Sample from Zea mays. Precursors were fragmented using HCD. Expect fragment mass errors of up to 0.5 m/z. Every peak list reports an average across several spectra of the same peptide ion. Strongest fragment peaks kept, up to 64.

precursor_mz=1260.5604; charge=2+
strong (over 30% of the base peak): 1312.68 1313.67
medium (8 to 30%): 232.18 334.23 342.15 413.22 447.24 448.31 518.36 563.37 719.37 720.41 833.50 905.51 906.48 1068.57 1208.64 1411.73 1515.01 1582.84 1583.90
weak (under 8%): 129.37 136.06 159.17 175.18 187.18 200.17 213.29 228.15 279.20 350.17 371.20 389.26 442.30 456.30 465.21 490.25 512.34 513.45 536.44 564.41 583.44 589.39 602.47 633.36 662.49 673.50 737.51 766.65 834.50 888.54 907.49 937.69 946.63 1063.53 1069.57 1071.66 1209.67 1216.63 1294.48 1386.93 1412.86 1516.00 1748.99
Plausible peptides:
1) SVFMAADTDGNVPFYWGVDTDGR (99%)
Modified residues: none; Molecular formula: C112H158N28O37S; Calculated monoisotopic mass: 2519.1063 Da; Share of listed intensity explained: 66%; Order not shown by the fragments: S1-V2, A6-D9, G10-N11, P13-F14, T20-D21
Peak labels: y11 = 1312.68, y11 isotope = 1313.67, y7 = 719.37, y8 = 905.51, y2 = 232.18, y4 = 448.31, y5 = 563.37, y9 = 1068.57, y14 = 1582.84, b3 = 334.23, b5-H2O = 518.36, y7 isotope = 720.41, b12 = 1208.64, b4-H2O = 447.24, y12 = 1411.73, y8 isotope = 906.48, y14 isotope = 1583.90, b5 = 536.44, b2 = 187.18, b4 = 465.21, y6 = 662.49, b6-H2O = 589.39, y1 = 175.18, y12 isotope = 1412.86, y8-NH3 = 888.54, y5 isotope = 564.41, imm(Y) = 136.06, y9 isotope = 1069.57, b12 isotope = 1209.67